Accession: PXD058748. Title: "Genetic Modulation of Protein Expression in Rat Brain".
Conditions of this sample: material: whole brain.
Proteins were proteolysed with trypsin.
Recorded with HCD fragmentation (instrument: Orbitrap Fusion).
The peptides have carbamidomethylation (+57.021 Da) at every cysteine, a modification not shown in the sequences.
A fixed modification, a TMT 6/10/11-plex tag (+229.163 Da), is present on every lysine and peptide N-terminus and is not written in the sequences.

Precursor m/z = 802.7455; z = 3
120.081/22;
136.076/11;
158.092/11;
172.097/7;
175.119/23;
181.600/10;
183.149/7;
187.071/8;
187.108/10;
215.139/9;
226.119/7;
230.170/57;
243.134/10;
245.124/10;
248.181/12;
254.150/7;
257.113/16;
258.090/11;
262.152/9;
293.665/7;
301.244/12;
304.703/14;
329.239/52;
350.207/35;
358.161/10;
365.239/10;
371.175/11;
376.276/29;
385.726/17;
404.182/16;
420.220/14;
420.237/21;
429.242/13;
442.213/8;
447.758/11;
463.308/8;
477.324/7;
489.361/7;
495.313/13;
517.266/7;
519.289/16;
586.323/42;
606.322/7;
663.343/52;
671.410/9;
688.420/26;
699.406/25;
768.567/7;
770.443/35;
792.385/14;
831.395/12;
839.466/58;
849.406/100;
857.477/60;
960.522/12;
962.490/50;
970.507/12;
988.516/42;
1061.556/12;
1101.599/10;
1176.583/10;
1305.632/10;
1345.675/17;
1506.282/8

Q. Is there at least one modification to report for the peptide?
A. No, none to report.

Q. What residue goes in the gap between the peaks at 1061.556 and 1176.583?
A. It works out to 115.027, which fits aspartate (D) (residue mass 115.027).

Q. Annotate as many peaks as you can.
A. 175.119 is y1, 262.152 is y2, 420.220 is y4, 519.289 is y5, 606.322 is y6, 663.343 is y7, 792.385 is y8, 849.406 is y9, 962.490 is y10, 1061.556 is y11, 1176.583 is y12, 1305.632 is y13, 329.239 is b1, 586.323 is b3, 699.406 is b4, 770.443 is b5, 857.477 is b6, 988.516 is b7, 1101.599 is b8, 1345.675 is b10, 158.092 is y1-NH3, 245.124 is y2-NH3, 831.395 is y9-H2O, 839.466 is b6-H2O, 970.507 is b7-H2O, 301.244 is a1, 671.410 is a4, 960.522 is a7, 187.071 is internal GE, 187.108 is internal SV, 215.139 is internal IE-CO, 243.134 is internal IE, 258.090 is internal PC, 358.161 is internal IED, 371.175 is internal PCL, 442.213 is internal PCLA, 230.170 is whole tag

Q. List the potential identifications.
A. VPCLASMIEDVLGEGSVSASR (prob. 99%)

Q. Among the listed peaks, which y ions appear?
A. y1, y2, y4, y5, y6, y7, y8, y9, y10, y11, y12 and y13.

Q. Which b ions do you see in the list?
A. b1, b3, b4, b5, b6, b7, b8 and b10.

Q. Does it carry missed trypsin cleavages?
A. None present.

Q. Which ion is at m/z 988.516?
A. The signal at m/z 988.516 is annotated b7: the first 7 residues (VPCLASM), charge 1+.